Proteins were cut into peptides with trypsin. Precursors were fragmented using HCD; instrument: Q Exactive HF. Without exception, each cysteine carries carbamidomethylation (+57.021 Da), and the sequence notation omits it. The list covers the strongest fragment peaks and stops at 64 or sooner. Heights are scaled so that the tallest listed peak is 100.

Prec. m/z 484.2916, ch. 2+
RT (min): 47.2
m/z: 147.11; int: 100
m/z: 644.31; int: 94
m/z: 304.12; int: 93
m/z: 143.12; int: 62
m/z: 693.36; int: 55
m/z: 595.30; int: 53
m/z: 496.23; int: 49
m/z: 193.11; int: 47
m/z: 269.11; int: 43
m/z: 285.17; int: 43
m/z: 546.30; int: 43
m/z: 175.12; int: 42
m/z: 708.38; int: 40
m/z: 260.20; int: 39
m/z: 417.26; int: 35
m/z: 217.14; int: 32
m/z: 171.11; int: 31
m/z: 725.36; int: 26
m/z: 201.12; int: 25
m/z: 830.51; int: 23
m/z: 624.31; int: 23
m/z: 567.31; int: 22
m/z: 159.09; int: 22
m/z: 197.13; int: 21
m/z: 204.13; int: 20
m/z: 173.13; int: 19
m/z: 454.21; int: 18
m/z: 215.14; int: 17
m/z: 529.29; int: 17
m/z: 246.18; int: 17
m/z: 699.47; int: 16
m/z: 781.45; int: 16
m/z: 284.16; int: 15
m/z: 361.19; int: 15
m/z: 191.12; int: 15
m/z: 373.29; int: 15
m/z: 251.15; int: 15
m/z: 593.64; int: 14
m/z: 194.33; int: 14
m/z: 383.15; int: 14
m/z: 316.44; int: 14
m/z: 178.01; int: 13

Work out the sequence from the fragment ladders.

At charge 2+, a precursor m/z of 484.2916 gives a neutral mass of 966.569 Da.

y ladder as read from the C-terminus, with water plus a proton (19.018) as the base:
y1 147.11: +128.09 = K
y2 260.20: +113.09 = L/I
y ion 699.47: +439.27 = an unassigned stretch
y ion 830.51: +131.04 = M
From the final y ion to the full peptide (MH+): 137.07 = H

b ions read from the N-terminal end; the starting point is a proton (1.007):
b2 269.11: +268.10 = a gap that could be H + M
b3 383.15: +114.04 = N
b4 496.23: +113.08 = L/I
b5 595.30: +99.07 = V
b6 708.38: +113.08 = L/I
From the final b ion to the full peptide (MH+, water subtracted): 241.19 = a gap that could be K + L/I

With a calculated mass of 966.568 Da, HMNLVLLK is the matched peptide. These steps cannot tell L from I.

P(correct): 99%
Peak labels: 147.11 = y1; 260.20 = y2; 699.47 = y6; 830.51 = y7; 269.11 = b2; 383.15 = b3; 496.23 = b4; 595.30 = b5; 708.38 = b6; 567.31 = a5